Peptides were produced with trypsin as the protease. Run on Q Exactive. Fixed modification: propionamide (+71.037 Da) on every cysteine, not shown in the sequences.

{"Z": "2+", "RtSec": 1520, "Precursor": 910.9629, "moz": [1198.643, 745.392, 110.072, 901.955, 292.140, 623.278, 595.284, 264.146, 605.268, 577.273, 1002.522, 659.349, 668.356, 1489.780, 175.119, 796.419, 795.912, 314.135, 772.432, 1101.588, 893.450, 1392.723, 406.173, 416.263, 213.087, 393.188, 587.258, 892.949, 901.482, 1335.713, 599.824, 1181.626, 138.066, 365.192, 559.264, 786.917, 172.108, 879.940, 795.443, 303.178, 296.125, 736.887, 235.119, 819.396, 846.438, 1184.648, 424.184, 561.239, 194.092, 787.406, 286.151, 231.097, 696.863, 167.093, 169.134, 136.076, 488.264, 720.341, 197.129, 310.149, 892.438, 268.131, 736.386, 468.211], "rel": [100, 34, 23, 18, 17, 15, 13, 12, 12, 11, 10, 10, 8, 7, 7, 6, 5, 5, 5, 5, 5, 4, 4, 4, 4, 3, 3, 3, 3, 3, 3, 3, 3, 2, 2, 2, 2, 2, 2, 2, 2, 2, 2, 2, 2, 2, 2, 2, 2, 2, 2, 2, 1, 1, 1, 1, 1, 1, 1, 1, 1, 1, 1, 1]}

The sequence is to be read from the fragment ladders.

The neutral mass calculated from the precursor m/z 910.9629 and charge 2+ is 1819.911 Da.

With water plus a proton (19.018) as the starting point, the y ladder from the C-terminus reads:
y1 175.119: +156.101 = R
y2 303.178: +128.059 = Q
y3 416.263: +113.085 = L/I
y5 659.349: +243.086 = a gap that could be D + Q, or E + N, or G + W
y6 772.432: +113.083 = L/I
y7 901.482: +129.050 = E
y8 1002.522: +101.040 = T
y9 1101.588: +99.066 = V
y10 1198.643: +97.055 = P
y11 1335.713: +137.070 = H
y12 1392.723: +57.010 = G
y13 1489.780: +97.057 = P
Spacing between the final y ion and MH+: 331.14 = a gap of unknown composition

b ladder as read from the N-terminus, with a proton (1.007) as the base:
b2 231.097: +230.090 = a gap that could be E + T, or M + V
b? 623.278: +392.181 = a gap of unknown composition
b? 720.341: +97.063 = P
b? 819.396: +99.055 = V

From b 231.097, y 1489.780 and the neutral mass: 101.05 = T

These steps get as far as [230.090 Da]TPGHPVTEL[243.086 Da]LQR, leaving the gaps open. Mass does not tell L from I, so L stands for either.

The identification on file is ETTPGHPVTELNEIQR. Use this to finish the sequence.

230.090: ET, 230.090 by calculation
243.086: NE, 243.086 by calculation
Total: 1819.906 Da calculated, 1819.911 Da from the precursor.

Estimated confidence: very high, 99%
Peaks accounted for:
y10 1198.643
y13++ 745.392
imm(H) 110.072
prec-H2O++ 901.955
int PGH 292.140
b6 623.278
a6 595.284
b6-H2O 605.268
y8 1002.522
y5 659.349
y11++ 668.356
y13 1489.780
y1 175.119
y14++ 13C 796.419
y14++ 795.912
b3-H2O 314.135
y6 772.432
y9 1101.588
y12 1392.723
y3 416.263
b2-H2O 213.087
int TPGH 393.188
y7 901.482
y11 1335.713
y10++ 599.824
y10-NH3 1181.626
y14-H2O++ 786.917
y2 303.178
y13-NH3++ 736.887
int HP 235.119
b8 819.396
y15++ 846.438
y14-NH3++ 787.406
y2-NH3 286.151
b2 231.097
y12++ 696.863
int PV-CO 169.134
int PGHPV 488.264
b7 720.341
int PV 197.129
y13-H2O++ 736.386
b5-H2O 468.211